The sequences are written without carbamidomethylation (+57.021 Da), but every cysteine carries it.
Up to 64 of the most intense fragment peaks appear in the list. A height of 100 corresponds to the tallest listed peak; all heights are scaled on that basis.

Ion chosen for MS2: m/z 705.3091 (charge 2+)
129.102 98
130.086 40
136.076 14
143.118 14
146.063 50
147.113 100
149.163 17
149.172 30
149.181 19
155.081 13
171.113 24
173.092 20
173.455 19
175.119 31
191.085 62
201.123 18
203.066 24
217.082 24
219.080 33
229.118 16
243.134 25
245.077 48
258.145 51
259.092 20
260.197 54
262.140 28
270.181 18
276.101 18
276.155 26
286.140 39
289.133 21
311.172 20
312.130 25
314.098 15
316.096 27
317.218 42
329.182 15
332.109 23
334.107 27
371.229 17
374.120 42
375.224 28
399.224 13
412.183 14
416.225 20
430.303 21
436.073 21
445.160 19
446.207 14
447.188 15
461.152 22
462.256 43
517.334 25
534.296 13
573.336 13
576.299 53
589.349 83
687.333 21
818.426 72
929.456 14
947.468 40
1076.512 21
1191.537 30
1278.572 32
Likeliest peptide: MSDEELENSVEK [99%]
Calculated mass: 1408.6028 Da | Cleavages seen: 10 of 11 | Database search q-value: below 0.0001 | Protein: Putative calcium-translocating P-type ATPase, PMCA-type (HMPREF0397_0157, D5RAC2) | Observed mass: 1408.604 Da | Stretches of unproven order: L6-E7
Assigned peaks: {"129.102": "y1-H2O", "130.086": "y1-NH3", "147.113": "y1", "191.085": "a2", "219.080": "b2", "258.145": "y2-H2O", "276.155": "y2", "314.098": "internal SDE-H2O", "316.096": "b3-H2O", "332.109": "internal SDE", "334.107": "b3", "374.120": "internal DEE", "375.224": "y3", "461.152": "internal SDEE", "462.256": "y4", "576.299": "y5", "687.333": "y6-H2O", "818.426": "y7", "929.456": "y8-H2O", "947.468": "y8", "1076.512": "y9", "1191.537": "y10", "1278.572": "y11"}

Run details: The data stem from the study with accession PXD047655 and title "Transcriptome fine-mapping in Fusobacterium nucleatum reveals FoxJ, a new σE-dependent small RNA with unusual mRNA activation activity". The sample derives from Fusobacterium nucleatum subsp. nucleatum ATCC 23726. Experimental condition: strain: ATCC 23726; material: cells; genome: NZ_CP028109.1. Proteins were subjected to digestion with trypsin. Fragment spectra were generated by HCD and measured on Orbitrap Fusion.